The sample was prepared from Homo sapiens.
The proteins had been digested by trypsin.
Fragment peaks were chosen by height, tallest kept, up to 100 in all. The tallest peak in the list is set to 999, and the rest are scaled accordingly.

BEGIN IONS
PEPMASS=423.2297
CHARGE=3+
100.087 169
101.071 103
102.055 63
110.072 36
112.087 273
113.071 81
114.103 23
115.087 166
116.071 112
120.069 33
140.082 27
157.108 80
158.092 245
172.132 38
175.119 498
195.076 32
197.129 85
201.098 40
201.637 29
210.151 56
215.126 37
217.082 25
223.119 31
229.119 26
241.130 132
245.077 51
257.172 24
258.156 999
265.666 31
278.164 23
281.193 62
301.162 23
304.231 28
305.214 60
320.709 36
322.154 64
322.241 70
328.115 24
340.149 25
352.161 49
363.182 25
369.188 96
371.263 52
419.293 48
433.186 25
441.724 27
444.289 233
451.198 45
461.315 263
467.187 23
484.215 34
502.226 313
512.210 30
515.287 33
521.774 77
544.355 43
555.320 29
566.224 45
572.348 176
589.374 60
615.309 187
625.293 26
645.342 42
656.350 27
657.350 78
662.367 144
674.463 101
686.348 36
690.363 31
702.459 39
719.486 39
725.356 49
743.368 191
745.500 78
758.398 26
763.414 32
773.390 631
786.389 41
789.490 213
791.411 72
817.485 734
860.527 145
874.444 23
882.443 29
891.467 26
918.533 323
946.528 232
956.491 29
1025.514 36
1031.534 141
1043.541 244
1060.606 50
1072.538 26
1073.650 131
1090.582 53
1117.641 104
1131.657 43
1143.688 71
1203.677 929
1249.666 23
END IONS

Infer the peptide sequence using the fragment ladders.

The precursor at m/z 423.2297 with charge 3+ has a neutral mass of 1266.667 Da.

Here is the y series, read from the C-terminus and starting from water plus a proton (19.018):
y1 175.119: +156.101 = R
y2 322.154: +147.035 = M(+15.99)
y3 451.198: +129.044 = E
y4 566.224: +115.026 = D
What remains between the final y ion and the whole peptide (MH+)? 701.45 = an unassigned stretch

b ladder (N-terminus first), start = proton (1.007):
b1 461.315: +460.308 = R with the terminal +304.21
b2 589.374: +128.059 = Q
b3 702.459: +113.085 = L/I
b4 817.485: +115.026 = D
b5 946.528: +129.043 = E
(MH+ - H2O) less the final b ion: 303.14 = a gap, perhaps M(+15.99) + R

The matched peptide is [+304.2071]-RQLDEM[+15.9949]R, calculated mass 1266.668 Da. The steps do not tell L from I, so the letters chosen there are not shown by the ladders.

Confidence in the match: 99%
Assigned peaks: 101.071 [imm(Q)], 102.055 [imm(E)], 112.087 [imm(R-17)], 157.108 [y1-18], 158.092 [y1-17], 175.119 [y1], 258.156 [y2-64], 305.214 [intact tag], 322.154 [y2], 433.186 [y3-18], 451.198 [y3], 461.315 [b1], 502.226 [y4-64], 566.224 [y4], 572.348 [b2-17], 589.374 [b2], 615.309 [y5-64], 674.463 [a3], 702.459 [b3], 743.368 [y6-64], 789.490 [a4], 817.485 [b4], 918.533 [a5], 946.528 [b5]